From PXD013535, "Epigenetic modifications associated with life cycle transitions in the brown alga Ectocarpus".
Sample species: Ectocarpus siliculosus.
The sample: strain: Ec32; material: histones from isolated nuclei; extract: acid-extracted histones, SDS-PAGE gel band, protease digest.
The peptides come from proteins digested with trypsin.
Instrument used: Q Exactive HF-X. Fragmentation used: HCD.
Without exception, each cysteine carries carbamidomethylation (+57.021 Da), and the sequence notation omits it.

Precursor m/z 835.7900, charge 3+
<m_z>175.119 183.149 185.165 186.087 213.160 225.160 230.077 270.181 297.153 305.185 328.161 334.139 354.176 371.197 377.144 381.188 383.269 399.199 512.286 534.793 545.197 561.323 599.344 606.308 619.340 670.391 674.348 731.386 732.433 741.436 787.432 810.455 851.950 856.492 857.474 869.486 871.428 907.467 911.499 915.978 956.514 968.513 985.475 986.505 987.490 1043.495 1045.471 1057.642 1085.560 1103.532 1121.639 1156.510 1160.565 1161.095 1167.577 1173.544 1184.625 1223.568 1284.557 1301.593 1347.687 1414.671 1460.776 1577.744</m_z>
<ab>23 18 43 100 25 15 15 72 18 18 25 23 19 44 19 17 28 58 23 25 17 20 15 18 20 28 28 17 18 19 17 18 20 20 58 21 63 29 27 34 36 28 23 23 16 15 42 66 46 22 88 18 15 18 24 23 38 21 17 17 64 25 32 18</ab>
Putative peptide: AAGAGAPPPPPLAASSAPLTYVM(ox)LLR
Conf.: uncertain
Could also be: none close
Precursor neutral mass: 2504.348 Da
Marked peaks: y1 175.12, y6 810.46, y7 911.50, y9 1121.64, y9 2+ 561.32, b5 328.16, b6 399.20, y9-CH4SO 1057.64, b6-H2O 381.19